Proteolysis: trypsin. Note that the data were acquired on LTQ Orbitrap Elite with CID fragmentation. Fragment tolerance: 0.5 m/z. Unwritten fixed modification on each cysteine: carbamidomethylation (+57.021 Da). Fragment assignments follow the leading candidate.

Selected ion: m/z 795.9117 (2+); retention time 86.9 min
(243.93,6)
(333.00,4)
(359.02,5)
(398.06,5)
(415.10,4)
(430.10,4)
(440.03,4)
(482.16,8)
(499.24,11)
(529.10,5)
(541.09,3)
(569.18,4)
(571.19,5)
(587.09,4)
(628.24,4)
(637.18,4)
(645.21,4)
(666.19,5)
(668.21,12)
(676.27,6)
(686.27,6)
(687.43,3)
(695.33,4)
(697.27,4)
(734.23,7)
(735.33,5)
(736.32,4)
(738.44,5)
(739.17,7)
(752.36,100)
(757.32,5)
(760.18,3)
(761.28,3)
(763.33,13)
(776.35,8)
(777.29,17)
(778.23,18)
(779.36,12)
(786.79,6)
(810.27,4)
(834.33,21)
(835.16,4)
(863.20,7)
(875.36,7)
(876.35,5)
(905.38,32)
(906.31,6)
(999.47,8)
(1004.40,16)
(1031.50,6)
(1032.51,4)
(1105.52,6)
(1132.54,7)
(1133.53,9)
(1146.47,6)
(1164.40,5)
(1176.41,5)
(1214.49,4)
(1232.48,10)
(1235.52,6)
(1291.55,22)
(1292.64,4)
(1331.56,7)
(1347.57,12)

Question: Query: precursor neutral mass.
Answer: With 1.00728 as the proton mass, (m/z − 1.00728) × 2 = 1589.809 Da.

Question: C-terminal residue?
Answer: K, lysine.

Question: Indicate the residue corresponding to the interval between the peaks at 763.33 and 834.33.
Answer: The interval measures 71.00 and matches alanine (A), residue mass 71.04.

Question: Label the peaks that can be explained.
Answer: 243.93 = y2 +PK; 359.02 = y3 +D; 430.10 = y4 +A; 529.10 = y5 +V; 676.27 = y6 +F; 763.33 = y7 +S; 834.33 = y8 +A; 905.38 = y9 +A; 1004.40 = y10 +V; 1105.52 = y11 +T; 1291.55 = y13 +DA; 415.10 = b3 +WID; 587.09 = b5 +AT; 686.27 = b6 +V; 757.32 = b7 +A; 1232.48 = b12; 1347.57 = b13 +D; 569.18 = b5-H2O; 668.21 = b6-H2O; 810.27 = b8-H2O; 1214.49 = b12-H2O; 1133.53 = a11; 786.79 = prec-H2O++; 687.43 = b6 M+1; 835.16 = y8 M+1; 906.31 = y9 M+1; 1292.64 = y13 M+1

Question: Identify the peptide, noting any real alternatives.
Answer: WIDATVAASFVADPK [very high]